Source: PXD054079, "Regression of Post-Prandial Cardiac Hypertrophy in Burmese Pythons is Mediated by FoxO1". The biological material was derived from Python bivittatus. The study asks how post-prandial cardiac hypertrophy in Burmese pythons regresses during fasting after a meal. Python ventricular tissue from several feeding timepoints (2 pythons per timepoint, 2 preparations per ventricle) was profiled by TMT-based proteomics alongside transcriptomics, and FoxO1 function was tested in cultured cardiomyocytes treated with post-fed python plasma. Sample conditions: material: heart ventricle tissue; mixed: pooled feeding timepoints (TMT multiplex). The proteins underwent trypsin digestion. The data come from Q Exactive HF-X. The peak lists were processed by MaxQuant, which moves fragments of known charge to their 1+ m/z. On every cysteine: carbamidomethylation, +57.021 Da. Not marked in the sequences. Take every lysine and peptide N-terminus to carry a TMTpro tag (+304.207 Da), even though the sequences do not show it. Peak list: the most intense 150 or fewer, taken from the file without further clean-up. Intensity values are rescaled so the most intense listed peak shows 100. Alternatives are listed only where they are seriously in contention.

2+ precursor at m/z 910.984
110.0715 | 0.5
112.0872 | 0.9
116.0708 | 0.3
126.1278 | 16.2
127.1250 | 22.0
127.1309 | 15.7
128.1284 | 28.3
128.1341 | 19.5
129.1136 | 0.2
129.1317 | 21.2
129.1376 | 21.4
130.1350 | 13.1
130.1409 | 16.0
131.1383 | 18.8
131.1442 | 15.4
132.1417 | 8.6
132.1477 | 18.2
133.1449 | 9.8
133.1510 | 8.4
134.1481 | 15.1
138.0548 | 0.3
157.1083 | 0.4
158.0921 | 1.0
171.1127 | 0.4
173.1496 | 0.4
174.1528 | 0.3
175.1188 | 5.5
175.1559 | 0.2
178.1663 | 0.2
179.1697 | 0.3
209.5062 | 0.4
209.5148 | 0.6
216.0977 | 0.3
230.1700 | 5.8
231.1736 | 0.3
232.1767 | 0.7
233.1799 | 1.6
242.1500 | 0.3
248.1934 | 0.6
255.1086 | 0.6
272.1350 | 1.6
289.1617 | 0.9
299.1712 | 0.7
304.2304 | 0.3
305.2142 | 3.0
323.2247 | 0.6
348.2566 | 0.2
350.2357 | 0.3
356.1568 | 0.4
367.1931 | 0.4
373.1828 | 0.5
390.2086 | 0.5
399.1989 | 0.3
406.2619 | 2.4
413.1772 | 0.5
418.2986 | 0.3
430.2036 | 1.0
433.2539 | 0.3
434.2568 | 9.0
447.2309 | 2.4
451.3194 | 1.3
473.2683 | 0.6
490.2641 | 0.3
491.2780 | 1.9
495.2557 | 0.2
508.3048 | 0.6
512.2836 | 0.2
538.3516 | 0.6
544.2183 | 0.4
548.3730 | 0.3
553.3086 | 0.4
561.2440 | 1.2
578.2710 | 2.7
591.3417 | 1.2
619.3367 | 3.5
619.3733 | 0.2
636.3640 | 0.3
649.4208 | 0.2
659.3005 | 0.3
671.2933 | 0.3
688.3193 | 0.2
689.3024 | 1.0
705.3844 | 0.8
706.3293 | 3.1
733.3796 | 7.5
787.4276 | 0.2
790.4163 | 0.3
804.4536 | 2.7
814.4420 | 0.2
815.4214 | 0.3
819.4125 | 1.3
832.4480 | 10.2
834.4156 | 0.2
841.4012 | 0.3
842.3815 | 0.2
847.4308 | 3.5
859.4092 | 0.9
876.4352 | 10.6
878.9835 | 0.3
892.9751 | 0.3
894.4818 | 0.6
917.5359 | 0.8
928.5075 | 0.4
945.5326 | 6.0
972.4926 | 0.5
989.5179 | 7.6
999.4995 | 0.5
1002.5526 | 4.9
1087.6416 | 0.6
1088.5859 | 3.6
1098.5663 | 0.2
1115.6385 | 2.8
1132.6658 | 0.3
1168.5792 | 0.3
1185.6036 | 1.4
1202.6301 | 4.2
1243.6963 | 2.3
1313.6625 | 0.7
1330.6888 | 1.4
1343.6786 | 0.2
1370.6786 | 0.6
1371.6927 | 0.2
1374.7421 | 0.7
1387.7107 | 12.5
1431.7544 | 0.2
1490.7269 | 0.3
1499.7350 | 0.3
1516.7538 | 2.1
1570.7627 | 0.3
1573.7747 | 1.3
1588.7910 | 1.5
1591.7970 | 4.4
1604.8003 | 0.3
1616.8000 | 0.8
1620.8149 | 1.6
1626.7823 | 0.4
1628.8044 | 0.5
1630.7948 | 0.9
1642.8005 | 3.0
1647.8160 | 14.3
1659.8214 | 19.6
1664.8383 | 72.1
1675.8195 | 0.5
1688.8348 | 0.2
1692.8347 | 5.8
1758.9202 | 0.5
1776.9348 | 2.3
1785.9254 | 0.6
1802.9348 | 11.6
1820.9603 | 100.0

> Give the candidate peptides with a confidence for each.
EGQNVIGLQMGTNR
Confidence: near certain, 99%

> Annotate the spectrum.
imm. R-NH3 (112.0872) | reporter ion (126.1278) | reporter ion (127.1250) | reporter ion (127.1309) | reporter ion (128.1284) | reporter ion (128.1341) | imm. R (129.1136) | reporter ion (129.1317) | reporter ion (129.1376) | reporter ion (130.1350) | reporter ion (130.1409) | reporter ion (131.1383) | reporter ion (131.1442) | reporter ion (132.1417) | reporter ion (132.1477) | reporter ion (133.1449) | reporter ion (133.1510) | reporter ion (134.1481) | y1-H2O+ (157.1083) | y1-NH3+ (158.0921) | y1+ (175.1188) | y2-NH3+ (272.1350) | y2+ (289.1617) | int GLQ (299.1712) | intact tag (305.2142) | y3-NH3+ (373.1828) | y3+ (390.2086) | int GQNV (399.1989) | a1+ (406.2619) | y4-NH3+ (430.2036) | b1+ (434.2568) | y4+ (447.2309) | b2-H2O+ (473.2683) | b2+ (491.2780) | y5-NH3+ (561.2440) | y5+ (578.2710) | a3+ (591.3417) | b3+ (619.3367) | y6-H2O+ (688.3193) | y6-NH3+ (689.3024) | a4+ (705.3844) | y6+ (706.3293) | b4+ (733.3796) | a5+ (804.4536) | b5-H2O+ (814.4420) | b5-NH3+ (815.4214) | y7+ (819.4125) | b5+ (832.4480) | y8-NH3+ (859.4092) | y8+ (876.4352) | a6+ (917.5359) | b6-NH3+ (928.5075) | b6+ (945.5326) | y9-NH3+ (972.4926) | y9+ (989.5179) | b7+ (1002.5526) | a8+ (1087.6416) | y10+ (1088.5859) | b8+ (1115.6385) | y11-NH3+ (1185.6036) | y11+ (1202.6301) | b9+ (1243.6963) | y12-NH3+ (1313.6625) | y12+ (1330.6888) | y13-NH3+ (1370.6786) | y13-NH3+ isotope (1371.6927) | b10+ (1374.7421) | y13+ (1387.7107) | b11+ (1431.7544) | precursor+ (1820.9603)

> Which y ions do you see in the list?
y1, y2, y3, y4, y5, y6, y7, y8, y9, y10, y11, y12 and y13.

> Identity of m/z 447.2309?
The ion at m/z 447.2309 is y4+, corresponding to the last 4 residues (GTNR), charge 1+.